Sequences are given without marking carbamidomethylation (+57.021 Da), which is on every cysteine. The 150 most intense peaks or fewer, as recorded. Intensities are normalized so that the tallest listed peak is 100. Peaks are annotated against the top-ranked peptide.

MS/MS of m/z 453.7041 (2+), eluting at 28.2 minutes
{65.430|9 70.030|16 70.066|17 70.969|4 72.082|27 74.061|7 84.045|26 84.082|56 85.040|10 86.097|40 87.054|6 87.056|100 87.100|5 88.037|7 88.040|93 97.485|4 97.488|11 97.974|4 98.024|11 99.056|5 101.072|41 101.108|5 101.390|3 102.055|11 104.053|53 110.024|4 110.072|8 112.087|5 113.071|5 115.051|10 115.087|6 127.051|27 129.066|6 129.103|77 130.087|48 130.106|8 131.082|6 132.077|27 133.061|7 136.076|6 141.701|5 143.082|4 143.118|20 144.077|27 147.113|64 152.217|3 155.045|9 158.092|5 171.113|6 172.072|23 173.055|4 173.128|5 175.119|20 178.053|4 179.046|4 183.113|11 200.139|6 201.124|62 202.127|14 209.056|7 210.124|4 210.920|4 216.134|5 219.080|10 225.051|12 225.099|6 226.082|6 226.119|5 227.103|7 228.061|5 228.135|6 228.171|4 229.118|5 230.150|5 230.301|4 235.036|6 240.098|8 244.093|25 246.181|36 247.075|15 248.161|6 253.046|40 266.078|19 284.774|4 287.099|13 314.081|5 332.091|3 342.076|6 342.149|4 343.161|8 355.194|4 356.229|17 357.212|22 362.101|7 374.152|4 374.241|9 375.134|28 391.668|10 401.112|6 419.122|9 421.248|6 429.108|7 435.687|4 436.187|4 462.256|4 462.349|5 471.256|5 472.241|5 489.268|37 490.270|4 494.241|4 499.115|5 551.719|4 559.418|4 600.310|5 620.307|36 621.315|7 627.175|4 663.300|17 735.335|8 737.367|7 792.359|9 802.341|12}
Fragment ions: {"147.113": "y1", "246.181": "y2", "374.241": "y3", "489.268": "y4", "620.307": "y5", "735.335": "y6", "792.359": "y7", "172.072": "b2", "287.099": "b3", "129.103": "y1-H2O", "130.087": "y1-NH3", "228.171": "y2-H2O", "356.229": "y3-H2O", "357.212": "y3-NH3", "471.256": "y4-H2O", "472.241": "y4-NH3", "155.045": "b2-NH3", "401.112": "b4-NH3", "87.056": "a1", "144.077": "a2", "343.161": "internal DQV", "362.101": "internal DMD", "375.134": "internal MDQ", "419.122": "internal GDMD", "72.082": "imm. V", "84.045": "imm. Q-NH3", "84.082": "imm. K-NH3", "88.040": "imm. D", "101.072": "imm. Q", "101.108": "imm. K", "104.053": "imm. M", "130.106": "y1-H2O 13C", "490.270": "y4 13C", "621.315": "y5 13C"}
Peptide: NGDMDQVK, 99%
Modifications: none
Molecular formula: C35H59N11O15S
Calculated monoisotopic mass: 905.3913 Da
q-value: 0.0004
Residues whose order the peaks leave open: none

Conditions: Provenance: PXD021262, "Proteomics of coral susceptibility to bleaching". Experimental condition: organism: Montipora capitata; material: coral tissue and skeletal matrix. The digestion used trypsin. Fragmentation by HCD; spectra measured on Q Exactive.